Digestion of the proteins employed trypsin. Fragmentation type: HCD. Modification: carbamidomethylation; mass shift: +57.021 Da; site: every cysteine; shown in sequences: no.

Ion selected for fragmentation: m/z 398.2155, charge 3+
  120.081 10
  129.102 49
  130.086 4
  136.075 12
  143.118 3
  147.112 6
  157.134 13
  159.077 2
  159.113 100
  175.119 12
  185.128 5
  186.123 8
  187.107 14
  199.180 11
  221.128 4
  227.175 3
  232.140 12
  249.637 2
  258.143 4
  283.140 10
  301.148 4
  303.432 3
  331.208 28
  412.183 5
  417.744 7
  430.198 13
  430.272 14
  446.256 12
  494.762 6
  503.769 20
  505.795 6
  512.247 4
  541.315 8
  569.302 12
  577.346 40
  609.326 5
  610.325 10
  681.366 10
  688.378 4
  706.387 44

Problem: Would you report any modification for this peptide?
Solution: No.

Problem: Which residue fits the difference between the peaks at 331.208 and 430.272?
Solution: The spacing of 99.064 matches valine (V), whose residue mass is 99.068.

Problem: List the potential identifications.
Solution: SVDGKEFVVGR - 99%

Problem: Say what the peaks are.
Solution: 175.119: y1 +R, 232.140: y2 +G, 331.208: y3 +V, 430.272: y4 +V, 577.346: y5 +F, 706.387: y6 +E, 417.744: y7++ +K, 446.256: y8++ +G, 503.769: y9++ +D, 187.107: b2 +SV, 688.378: y6-H2O, 494.762: y9-H2O++, 159.113: a2, 186.123: internal-GK, 258.143: internal-KE, 301.148: internal-DGK, 120.081: imm. F